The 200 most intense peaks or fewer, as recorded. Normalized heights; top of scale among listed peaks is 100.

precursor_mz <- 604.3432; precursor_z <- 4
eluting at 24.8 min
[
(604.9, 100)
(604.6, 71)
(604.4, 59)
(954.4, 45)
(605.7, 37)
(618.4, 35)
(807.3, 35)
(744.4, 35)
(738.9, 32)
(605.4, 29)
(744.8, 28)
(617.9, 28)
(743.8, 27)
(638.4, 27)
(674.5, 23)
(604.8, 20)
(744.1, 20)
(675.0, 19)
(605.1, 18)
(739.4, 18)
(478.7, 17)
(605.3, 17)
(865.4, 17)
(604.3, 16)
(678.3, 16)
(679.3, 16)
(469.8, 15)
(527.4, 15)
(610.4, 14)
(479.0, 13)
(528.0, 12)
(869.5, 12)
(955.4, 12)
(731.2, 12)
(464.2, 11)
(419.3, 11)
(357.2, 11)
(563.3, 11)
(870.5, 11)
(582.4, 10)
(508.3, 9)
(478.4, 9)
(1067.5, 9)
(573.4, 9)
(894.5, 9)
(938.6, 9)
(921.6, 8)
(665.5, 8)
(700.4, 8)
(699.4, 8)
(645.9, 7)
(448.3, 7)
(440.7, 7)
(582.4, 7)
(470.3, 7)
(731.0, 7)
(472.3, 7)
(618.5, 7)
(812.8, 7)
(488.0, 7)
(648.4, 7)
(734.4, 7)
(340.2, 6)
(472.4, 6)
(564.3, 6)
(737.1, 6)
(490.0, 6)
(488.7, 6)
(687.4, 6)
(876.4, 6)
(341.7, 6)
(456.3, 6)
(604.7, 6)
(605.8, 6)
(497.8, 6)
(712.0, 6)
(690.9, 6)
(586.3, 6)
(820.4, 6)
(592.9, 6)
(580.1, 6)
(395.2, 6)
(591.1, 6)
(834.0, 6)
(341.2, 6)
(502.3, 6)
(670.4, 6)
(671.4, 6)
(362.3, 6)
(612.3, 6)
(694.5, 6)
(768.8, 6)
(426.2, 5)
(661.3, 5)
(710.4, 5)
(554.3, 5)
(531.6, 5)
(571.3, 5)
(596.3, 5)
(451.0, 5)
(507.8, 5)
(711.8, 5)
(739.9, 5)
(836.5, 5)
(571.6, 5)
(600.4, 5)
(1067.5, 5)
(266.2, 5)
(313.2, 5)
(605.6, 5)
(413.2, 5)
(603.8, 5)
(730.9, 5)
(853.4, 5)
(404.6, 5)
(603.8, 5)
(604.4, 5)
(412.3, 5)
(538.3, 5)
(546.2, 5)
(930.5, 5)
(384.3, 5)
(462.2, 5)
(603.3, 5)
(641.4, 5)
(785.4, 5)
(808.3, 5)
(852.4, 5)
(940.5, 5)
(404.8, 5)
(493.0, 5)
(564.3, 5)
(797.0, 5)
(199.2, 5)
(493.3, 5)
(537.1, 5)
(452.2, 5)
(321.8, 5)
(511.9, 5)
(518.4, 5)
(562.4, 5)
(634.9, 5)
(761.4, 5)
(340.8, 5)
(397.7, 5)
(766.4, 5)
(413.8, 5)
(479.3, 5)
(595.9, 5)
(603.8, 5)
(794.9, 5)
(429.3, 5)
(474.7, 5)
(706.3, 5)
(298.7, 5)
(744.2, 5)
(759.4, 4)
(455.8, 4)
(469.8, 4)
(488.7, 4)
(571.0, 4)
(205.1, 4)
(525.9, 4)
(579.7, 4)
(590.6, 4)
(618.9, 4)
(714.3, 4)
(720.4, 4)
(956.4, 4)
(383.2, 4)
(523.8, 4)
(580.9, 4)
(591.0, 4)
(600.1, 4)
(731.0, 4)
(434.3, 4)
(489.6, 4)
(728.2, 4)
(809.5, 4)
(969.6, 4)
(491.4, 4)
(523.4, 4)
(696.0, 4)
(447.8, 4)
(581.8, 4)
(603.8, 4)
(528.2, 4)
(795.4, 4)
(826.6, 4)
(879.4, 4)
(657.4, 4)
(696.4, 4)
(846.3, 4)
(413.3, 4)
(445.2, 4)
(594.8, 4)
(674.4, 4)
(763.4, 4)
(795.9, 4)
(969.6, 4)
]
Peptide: GKIIRKEIPAKIIFEDDRC[Carbamidomethyl]L
P(correct): 99%
Modified residues: carbamidomethylation on C19 | Calculated monoisotopic mass: 2413.3515 Da | Intensity explained: 15% | Protein's organism: Homo sapiens | Order not fixed by the main ion series: G1-K2, R5-I8, P9-K11, R18-L20
Explained peaks:
412.3 → b4
448.3 → y3
469.8 → b8^2
563.3 → y4
617.9 → b11^2
674.5 → b12^2
678.3 → y5
738.9 → y12^2
743.8 → y18^3
807.3 → y6
808.3 → y6 13C
938.6 → b8
954.4 → y7
955.4 → y7 13C
1067.5 → y8

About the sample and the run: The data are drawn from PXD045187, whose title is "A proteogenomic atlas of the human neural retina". The sample derives from Homo sapiens. Conditions of this sample: material: neural retina; clinical group: healthy (no visual impairment). The proteins were cleaved with chymotrypsin. The peptides were measured on timsTOF Pro 2. MS2 resolution: low (0.5 m/z tolerance).